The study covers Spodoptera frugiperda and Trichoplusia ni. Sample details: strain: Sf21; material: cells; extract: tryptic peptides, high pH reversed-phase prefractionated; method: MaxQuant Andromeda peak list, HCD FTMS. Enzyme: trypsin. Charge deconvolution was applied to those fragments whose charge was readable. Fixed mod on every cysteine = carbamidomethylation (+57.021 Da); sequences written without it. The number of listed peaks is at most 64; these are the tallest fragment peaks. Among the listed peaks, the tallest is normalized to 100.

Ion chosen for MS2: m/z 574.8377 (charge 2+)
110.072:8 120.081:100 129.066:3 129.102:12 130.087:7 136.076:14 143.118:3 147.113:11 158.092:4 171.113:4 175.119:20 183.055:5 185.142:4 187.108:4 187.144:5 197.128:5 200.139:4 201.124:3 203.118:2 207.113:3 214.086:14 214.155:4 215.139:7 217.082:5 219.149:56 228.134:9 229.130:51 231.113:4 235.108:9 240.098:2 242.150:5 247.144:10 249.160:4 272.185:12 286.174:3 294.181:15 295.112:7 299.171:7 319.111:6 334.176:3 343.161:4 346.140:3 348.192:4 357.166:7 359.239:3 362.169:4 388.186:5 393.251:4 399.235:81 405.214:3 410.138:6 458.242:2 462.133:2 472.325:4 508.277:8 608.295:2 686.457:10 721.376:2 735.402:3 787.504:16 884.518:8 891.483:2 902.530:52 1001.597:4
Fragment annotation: 175.119: y1, 359.239: y3, 472.325: y4, 686.457: y6, 787.504: y7, 902.530: y8, 1001.597: y9, 247.144: b2, 362.169: b3, 158.092: y1-NH3, 884.518: y8-H2O, 219.149: a2, 334.176: a3, 187.144: int. TL-CO, 197.128: int. TL-H2O, 215.139: int. TL, 217.082: int. DT, 286.174: int. TLA, 120.081: immonium F
Peptide: FVDTLTLALR, 0.99
Mods: none | Explained intensity: 46% | Backbone bonds with an ion: 7 of 9 | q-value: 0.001 | Neutral mass: 1147.661 Da | Residues whose order the peaks leave open: L5-T6, A8-L9